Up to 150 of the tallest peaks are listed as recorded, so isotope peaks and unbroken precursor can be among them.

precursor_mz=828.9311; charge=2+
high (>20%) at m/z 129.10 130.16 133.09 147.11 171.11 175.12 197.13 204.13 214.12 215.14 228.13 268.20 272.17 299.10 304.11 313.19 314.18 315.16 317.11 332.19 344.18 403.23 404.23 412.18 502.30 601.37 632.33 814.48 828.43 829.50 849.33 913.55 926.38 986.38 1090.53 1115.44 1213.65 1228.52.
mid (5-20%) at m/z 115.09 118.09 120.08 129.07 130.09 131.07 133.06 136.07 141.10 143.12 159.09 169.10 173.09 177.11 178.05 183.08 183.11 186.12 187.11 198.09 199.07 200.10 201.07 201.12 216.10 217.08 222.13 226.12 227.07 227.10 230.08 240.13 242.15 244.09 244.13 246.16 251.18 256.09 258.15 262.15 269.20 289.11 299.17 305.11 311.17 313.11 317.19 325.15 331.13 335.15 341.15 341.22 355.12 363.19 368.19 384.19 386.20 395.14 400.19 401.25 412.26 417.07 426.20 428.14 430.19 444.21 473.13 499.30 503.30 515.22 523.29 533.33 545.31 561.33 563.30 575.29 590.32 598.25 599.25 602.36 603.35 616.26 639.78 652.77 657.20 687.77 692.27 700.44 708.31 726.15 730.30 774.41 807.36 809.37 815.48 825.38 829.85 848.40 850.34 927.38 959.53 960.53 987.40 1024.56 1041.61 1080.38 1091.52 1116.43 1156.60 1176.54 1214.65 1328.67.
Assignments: 147.11: y1 +K, 204.13: y2 +G, 332.19: y3 +Q, 403.23: y4 +A, 502.30: y5 +V, 601.37: y6 +V, 700.44: y7 +V, 814.48: y8 +N, 913.55: y9 +V, 1041.61: y10 +Q, 1213.65: y12 +GD, 1328.67: y13 +D, 171.11: b2 +LG, 228.13: b3 +G, 444.21: b5 +TD, 616.26: b7 +GD, 129.10: y1-H2O, 130.09: y1-NH3, 186.12: y2-H2O, 187.11: y2-NH3, 314.18: y3-H2O, 315.16: y3-NH3, 386.20: y4-NH3, 311.17: b4-H2O, 426.20: b5-H2O, 598.25: b7-H2O, 825.38: b9-H2O, 143.12: a2, 198.09: int. GGT-H2O, 216.10: int. GGT, 299.17: int. VAQ, 313.19: int. VNV, 331.13: int. GGTD, 412.26: int. VNVV, 404.23: y4 iso1, 503.30: y5 iso1, 599.25: b7-H2O iso1, 815.48: y8 iso1, 1214.65: y12 iso1
Candidates:
* LGGTDGDQVNVVVAQGK, confident
Mods: none
Molecular formula: C69H117N21O26
Monoisotopic mass: 1655.8479 Da
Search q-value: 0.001
Organism: Mycolicibacterium smegmatis
Precursor neutral mass: 1655.848 Da
Residues the ladder does not order: L1-G2, G6-D7

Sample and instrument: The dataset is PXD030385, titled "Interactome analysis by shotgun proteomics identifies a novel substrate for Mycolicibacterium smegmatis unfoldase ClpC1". The material is from Mycolicibacterium smegmatis MC2 155. The protease used was trypsin. The mass spectrometer used for acquisition was Q Exactive.